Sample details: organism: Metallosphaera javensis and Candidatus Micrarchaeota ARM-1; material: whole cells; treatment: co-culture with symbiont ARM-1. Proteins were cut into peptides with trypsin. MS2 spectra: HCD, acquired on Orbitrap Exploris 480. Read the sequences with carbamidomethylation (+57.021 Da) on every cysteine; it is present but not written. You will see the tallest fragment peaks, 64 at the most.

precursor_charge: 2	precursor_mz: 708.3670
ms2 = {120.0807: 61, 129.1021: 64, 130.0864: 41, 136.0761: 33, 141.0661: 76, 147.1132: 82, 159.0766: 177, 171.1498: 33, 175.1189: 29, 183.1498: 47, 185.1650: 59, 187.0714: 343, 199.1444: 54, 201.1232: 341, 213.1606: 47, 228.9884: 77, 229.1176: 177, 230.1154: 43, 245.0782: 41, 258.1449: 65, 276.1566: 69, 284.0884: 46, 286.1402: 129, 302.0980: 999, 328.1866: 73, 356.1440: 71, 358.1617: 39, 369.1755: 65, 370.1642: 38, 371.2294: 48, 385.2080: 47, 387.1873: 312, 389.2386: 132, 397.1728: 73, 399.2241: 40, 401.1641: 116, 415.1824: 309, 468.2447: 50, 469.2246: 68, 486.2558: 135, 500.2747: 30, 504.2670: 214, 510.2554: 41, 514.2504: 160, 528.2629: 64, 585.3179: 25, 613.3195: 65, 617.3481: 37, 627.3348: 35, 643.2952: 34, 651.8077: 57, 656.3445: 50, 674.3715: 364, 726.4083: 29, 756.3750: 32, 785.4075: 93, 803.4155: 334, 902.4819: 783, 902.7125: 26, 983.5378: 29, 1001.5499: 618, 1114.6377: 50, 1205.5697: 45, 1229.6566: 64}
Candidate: GEDIVVEGIDLEK (99%)
Formula: C61H102N14O24
Bond coverage: 11 of 12
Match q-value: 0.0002
Measured neutral mass: 1414.719 Da
Fragment ions:
- y1-H2O, 129.1021
- y1-NH3, 130.0864
- y1, 147.1132
- a2, 159.0766
- internal VV-CO, 171.1498
- internal IV-CO, 185.1650
- b2, 187.0714
- internal VV, 199.1444
- internal DI-CO, 201.1232
- internal IV, 213.1606
- internal DI, 229.1176
- internal ED, 245.0782
- y2-H2O, 258.1449
- y2, 276.1566
- b3-H2O, 284.0884
- internal VEG, 286.1402
- b3, 302.0980
- internal DIV, 328.1866
- internal EDI, 358.1617
- y3-H2O, 371.2294
- internal VVEG, 385.2080
- a4, 387.1873
- y3, 389.2386
- b4-H2O, 397.1728
- internal VEGI, 399.2241
- b4, 415.1824
- y4-H2O, 486.2558
- y4, 504.2670
- b5, 514.2504
- b6, 613.3195
- y5, 617.3481
- y6, 674.3715
- y7-H2O, 785.4075
- y7, 803.4155
- y8, 902.4819
- y9-H2O, 983.5378
- y9, 1001.5499
- y10, 1114.6377
- y11, 1229.6566